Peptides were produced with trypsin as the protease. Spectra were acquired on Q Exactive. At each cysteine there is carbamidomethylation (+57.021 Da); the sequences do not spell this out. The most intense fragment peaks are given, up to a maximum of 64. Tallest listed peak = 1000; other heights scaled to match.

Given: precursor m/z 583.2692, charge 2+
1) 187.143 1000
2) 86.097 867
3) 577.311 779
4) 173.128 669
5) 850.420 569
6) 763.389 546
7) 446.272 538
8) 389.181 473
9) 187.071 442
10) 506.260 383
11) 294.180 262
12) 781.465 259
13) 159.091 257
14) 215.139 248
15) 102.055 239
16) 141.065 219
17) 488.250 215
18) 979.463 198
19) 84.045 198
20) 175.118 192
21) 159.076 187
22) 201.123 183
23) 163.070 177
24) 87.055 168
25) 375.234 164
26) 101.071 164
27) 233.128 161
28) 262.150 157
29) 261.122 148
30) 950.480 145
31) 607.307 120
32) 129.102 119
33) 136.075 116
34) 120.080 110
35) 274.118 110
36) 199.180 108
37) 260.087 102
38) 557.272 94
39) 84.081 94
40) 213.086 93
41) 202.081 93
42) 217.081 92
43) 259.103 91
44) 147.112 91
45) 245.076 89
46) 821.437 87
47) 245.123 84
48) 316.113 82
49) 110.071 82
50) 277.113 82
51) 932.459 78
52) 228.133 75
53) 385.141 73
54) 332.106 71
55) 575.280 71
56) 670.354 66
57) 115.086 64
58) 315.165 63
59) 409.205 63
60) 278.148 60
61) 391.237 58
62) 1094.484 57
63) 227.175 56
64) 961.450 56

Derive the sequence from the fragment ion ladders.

The precursor's neutral mass is 1164.524 Da, given m/z 583.2692 and charge 2+.

Reading the y ions from the C-terminus, with water plus a proton (19.018) as the start:
y1 175.118: +156.100 = R
y2 262.150: +87.032 = S
y3 375.234: +113.084 = L/I
y4 446.272: +71.038 = A
y5 577.311: +131.039 = M
y6 763.389: +186.078 = W
y7 850.420: +87.031 = S
y8 979.463: +129.043 = E
y9 1094.484: +115.021 = D
Difference between MH+ and the last y ion: 71.05 = A

b ladder (N-terminus first), start = proton (1.007):
b ion 187.071: +186.064 = possibly W, or A + D, or E + G (order not shown)
b ion 316.113: +129.042 = E

The matching peptide is ADESWMALSR; 1164.523 Da is its calculated mass. Note that the steps do not separate L from I.

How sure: 99%
Identified fragments: 84.045: immonium E-H2O | 86.097: immonium L/I | 102.055: immonium E | 159.076: a2 | 159.091: immonium W | 173.128: int LS-CO | 175.118: y1 | 187.071: b2 | 201.123: int LS | 217.081: int ES | 245.076: int DE | 245.123: y2-NH3 | 262.150: y2 | 274.118: int SW | 316.113: b3 | 332.106: int DES | 375.234: y3 | 446.272: y4 | 577.311: y5 | 763.389: y6 | 850.420: y7 | 961.450: y8-H2O | 979.463: y8 | 1094.484: y9